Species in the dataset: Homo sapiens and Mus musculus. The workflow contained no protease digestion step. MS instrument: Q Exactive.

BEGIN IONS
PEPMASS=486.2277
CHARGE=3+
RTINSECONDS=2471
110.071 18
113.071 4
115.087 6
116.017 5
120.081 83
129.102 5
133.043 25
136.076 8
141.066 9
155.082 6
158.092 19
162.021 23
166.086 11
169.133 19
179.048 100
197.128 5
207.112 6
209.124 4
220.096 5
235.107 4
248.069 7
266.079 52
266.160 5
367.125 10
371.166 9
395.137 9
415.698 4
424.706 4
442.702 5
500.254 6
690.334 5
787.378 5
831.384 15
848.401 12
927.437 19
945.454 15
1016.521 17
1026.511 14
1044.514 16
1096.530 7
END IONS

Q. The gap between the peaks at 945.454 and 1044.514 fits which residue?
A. With a residue mass of 99.068, valine (V) matches the gap of 99.060.

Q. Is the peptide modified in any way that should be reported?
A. Yes, as follows: carbamidomethylation on C12.

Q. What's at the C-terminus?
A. Cysteine, written C.

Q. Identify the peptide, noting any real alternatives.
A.
- HKFYNTGPVFSC(cam), probability 0.99

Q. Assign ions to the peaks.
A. 110.07 [Imm-H], 120.08 [Imm-F], 133.04 [Imm-C(cam)], 136.08 [Imm-Y], 155.08 [int. GP], 169.13 [int. PV-CO], 179.05 [y1], 197.13 [int. PV], 207.11 [int. FS-CO], 235.11 [int. FS], 248.07 [y2-H2O], 266.08 [y2], 266.16 [b2], 395.14 [y3-H2O], 415.70 [b7-H2O^2], 424.71 [b7^2], 690.33 [b5], 848.40 [b7], 927.44 [b8-H2O], 945.45 [b8], 1016.52 [a9], 1026.51 [b9-H2O], 1044.51 [b9]